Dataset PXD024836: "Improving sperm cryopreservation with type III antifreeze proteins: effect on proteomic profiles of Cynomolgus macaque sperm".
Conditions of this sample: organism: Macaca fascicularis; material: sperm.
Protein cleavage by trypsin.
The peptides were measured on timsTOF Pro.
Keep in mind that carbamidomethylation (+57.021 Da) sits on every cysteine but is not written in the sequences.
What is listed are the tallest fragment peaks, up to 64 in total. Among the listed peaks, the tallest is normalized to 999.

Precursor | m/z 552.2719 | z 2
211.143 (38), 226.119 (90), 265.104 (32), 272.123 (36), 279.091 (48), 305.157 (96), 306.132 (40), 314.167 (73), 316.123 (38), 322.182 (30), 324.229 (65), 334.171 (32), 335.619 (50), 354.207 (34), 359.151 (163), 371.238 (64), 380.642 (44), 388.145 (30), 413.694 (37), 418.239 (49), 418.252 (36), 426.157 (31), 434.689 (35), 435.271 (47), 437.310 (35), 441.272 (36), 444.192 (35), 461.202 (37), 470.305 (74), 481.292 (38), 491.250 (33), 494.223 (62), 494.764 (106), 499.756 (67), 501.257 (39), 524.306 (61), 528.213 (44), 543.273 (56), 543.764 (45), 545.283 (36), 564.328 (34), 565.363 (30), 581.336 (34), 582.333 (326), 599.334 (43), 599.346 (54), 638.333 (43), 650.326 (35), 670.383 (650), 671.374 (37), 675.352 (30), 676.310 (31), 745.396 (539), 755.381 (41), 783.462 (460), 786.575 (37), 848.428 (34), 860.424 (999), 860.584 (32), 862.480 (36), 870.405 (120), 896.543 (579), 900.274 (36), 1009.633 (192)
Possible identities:
1. DKDYFLFR: firm, 99%
Modified residues: none; Molecular formula: C53H74N12O14; Theoretical neutral mass: 1102.5447 Da; Precursor mass error: -14.0 ppm; Intensity explained: 40%; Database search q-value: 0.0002; Measured neutral mass: 1102.529 Da; Specificity: one end was not made by the enzyme
Marked peaks:
226.119 b2-H2O
305.157 y2-NH3
322.182 y2
359.151 b3
418.239 y3-NH3
435.271 y3
494.764 y7++
543.273 prec-H2O++
543.764 prec-NH3++
564.328 y4-H2O
582.333 y4
745.396 y5
860.424 y6